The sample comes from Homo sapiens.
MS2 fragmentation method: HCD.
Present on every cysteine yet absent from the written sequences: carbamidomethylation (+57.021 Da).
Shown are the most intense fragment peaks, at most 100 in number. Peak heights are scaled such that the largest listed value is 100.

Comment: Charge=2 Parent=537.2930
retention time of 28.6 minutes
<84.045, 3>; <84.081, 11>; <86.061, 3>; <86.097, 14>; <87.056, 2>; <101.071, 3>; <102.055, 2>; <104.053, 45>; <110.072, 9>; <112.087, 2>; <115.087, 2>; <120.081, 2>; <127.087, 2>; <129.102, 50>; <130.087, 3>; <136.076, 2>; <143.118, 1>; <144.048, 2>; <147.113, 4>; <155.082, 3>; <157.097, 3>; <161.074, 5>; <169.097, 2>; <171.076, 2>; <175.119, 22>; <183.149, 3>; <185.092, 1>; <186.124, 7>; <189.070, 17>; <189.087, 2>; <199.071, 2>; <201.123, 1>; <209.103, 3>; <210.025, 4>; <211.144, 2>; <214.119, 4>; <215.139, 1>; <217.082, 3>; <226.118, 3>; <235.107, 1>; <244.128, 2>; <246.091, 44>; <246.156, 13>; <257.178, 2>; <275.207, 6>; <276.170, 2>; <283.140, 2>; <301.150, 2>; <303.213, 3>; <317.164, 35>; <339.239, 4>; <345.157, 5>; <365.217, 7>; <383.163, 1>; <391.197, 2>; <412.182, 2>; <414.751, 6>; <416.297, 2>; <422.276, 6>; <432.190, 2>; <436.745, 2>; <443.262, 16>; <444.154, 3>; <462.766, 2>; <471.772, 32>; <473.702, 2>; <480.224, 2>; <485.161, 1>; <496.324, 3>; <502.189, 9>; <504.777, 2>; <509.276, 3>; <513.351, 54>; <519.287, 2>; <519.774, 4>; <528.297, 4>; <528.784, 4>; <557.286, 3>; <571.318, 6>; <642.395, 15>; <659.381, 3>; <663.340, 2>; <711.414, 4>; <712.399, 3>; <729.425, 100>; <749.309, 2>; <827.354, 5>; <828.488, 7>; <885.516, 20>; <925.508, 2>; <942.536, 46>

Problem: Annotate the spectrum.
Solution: 175.119 [y1 +R]; 303.213 [y2 +K]; 416.297 [y3 +L]; 513.351 [y4 +P]; 642.395 [y5 +E]; 729.425 [y6 +S]; 365.217 [y6^2]; 828.488 [y7 +V]; 414.751 [y7^2]; 885.516 [y8 +G]; 443.262 [y8^2]; 942.536 [y9 +G]; 471.772 [y9^2]; 189.070 [b2 +MG]; 246.091 [b3 +G]; 345.157 [b4 +V]; 432.190 [b5 +S]; 496.324 [y4-NH3]; 711.414 [y6-H2O]; 712.399 [y6-NH3]; 925.508 [y9-NH3]; 462.766 [y9-H2O^2]; 161.074 [a2]; 317.164 [a4]; 528.784 [parent-NH3^2]; 129.102 [int(GV-CO)]; 157.097 [int(GV)]; 183.149 [int(PL-CO)]; 189.087 [int(SE-CO)]; 199.071 [int(SE-H2O)]; 211.144 [int(PL)]; 214.119 [int(GGV)]; 217.082 [int(SE)]; 226.118 [int(GVS-H2O)]; 244.128 [int(GVS)]; 301.150 [int(GGVS)]; 339.239 [int(PLK)]; 84.045 [immonium E-H2O]; 84.081 [immonium K-NH3]; 86.097 [immonium L/I]; 102.055 [immonium E]; 104.053 [immonium M]; 112.087 [immonium R-NH3]

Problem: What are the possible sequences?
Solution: MGGVSEPLKR (confidence 99%)

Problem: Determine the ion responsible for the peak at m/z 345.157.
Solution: The peak at m/z 345.157 is b4: the first 4 residues (MGGV), charge 1+.

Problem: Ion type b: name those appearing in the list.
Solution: b2, b3, b4 and b5.